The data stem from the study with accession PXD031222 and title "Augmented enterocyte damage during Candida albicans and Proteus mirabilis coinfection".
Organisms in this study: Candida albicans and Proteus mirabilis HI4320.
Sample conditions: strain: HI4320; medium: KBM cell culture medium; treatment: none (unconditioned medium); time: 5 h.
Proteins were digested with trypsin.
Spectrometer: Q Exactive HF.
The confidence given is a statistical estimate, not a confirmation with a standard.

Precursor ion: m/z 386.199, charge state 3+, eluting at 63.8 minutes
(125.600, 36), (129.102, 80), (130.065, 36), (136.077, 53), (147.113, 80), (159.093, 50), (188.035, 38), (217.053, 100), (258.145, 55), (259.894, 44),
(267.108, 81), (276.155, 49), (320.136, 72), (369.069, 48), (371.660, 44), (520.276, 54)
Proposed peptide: HEAWLMLEK (confidence 0.99)
Molecular formula: C53H81N13O14S | Share of listed intensity explained: 57% | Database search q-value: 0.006 | Source protein: 30S ribosomal protein S1 (rpsA, B4ET27) | Residues: 92-100 | Protein's organism: Proteus mirabilis | Measured neutral mass: 1155.575 Da
Ion assignments:
(125.600, 36) <unknown>, (129.102, 80) <y(1)-H2O+>, (130.065, 36) <unknown>, (136.077, 53) <unknown>, (147.113, 80) <y(1)+>, (159.093, 50) <imm(W)>, (188.035, 38) <unknown>, (217.053, 100) <unknown>, (258.145, 55) <y(2)-H2O+>, (259.894, 44) <unknown>,
(267.108, 81) <b(2)+>, (276.155, 49) <y(2)+>, (320.136, 72) <b(3)-H2O+>, (369.069, 48) <unknown>, (371.660, 44) <unknown>, (520.276, 54) <y(4)+>